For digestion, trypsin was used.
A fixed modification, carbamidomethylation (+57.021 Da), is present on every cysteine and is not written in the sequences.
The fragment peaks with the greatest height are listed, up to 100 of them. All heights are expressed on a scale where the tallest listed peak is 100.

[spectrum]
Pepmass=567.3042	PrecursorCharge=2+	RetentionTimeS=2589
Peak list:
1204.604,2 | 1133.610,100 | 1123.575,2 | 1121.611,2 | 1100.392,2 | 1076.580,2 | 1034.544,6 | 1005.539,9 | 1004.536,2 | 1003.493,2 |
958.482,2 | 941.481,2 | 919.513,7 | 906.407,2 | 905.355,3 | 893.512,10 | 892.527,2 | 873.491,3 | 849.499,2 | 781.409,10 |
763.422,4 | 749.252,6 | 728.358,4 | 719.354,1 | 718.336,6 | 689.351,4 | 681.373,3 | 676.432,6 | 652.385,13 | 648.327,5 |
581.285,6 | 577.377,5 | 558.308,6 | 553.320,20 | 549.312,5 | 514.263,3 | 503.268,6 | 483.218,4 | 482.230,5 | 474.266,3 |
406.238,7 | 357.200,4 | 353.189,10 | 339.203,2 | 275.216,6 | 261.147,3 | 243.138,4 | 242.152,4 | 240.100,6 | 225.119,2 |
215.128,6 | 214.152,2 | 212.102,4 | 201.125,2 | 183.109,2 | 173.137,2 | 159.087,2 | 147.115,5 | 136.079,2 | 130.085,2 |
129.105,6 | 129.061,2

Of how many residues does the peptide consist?
9 residues in total.

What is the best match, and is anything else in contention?
- [-17.0265]-QQLEVFMKK	99%

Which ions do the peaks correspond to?
129.11 -> y1-H2O | 130.09 -> y1-NH3 | 147.12 -> y1 | 212.10 -> a2 | 240.10 -> b2 | 275.22 -> y2 | 353.19 -> b3 | 406.24 -> y3 | 482.23 -> b4 | 503.27 -> y8-NH3++ | 553.32 -> y4 | 558.31 -> parent-H2O++ | 581.29 -> b5 | 652.39 -> y5 | 728.36 -> b6 | 763.42 -> y6-H2O | 781.41 -> y6 | 1004.54 -> y8-H2O | 1005.54 -> y8-NH3 | 1133.61 -> parent

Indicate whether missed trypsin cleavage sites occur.
Yes; the enzyme missed 1, after K8.